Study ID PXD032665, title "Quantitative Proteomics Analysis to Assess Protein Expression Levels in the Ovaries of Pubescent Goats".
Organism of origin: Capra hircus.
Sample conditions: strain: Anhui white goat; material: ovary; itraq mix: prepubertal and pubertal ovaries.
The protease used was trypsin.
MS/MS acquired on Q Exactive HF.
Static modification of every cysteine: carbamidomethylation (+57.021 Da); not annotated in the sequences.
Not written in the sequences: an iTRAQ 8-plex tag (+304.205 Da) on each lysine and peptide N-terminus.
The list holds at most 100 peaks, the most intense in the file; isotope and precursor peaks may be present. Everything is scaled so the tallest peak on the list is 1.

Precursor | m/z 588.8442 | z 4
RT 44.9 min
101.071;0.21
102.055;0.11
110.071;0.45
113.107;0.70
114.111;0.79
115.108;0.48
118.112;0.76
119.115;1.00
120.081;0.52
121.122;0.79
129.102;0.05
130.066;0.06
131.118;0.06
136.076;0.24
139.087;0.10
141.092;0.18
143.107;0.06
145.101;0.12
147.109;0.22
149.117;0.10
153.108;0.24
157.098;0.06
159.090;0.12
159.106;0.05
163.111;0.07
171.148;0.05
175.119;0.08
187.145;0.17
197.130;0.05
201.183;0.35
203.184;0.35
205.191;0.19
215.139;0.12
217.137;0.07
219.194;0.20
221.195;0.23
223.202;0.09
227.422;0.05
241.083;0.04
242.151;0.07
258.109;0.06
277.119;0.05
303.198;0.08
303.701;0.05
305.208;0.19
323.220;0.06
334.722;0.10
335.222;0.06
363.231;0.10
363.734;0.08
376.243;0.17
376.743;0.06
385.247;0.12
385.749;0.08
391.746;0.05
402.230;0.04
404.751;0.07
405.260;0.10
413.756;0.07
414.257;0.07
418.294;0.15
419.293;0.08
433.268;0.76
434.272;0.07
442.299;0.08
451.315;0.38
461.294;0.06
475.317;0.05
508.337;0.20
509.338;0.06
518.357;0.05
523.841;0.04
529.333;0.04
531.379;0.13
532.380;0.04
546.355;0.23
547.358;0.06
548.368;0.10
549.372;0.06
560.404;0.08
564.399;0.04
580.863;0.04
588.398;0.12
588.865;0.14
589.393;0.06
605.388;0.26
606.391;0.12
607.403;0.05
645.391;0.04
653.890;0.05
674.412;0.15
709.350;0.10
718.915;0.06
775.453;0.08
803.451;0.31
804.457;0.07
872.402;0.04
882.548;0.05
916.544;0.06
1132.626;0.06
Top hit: QLQEIFENYKK 0.99
Mods: only the fixed ones; Chemical formula: C87[13C]21H174N25[15N]3O29; Calculated monoisotopic mass: 2351.3617 Da; Error: -6.0 ppm; Cleavages seen: 9 of 10; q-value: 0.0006; Observed mass: 2351.348 Da; Order not fixed by the main ion series: Y9-K10
Ions assigned: 451.315 y1 | 523.841 y3++ | 580.863 y4++ | 645.391 y5++ | 718.915 y6++ | 775.453 y7++ | 433.268 b1 | 546.355 b2 | 674.412 b3 | 803.451 b4 | 916.544 b5 | 529.333 b2-NH3 | 518.357 a2 | 101.071 Imm-Q | 102.055 Imm-E | 136.076 Imm-Y | 113.107 tag reporter | 114.111 tag reporter | 115.108 tag reporter | 118.112 tag reporter | 119.115 tag reporter | 121.122 tag reporter | 434.272 b1 isotope | 547.358 b2 isotope | 804.457 b4 isotope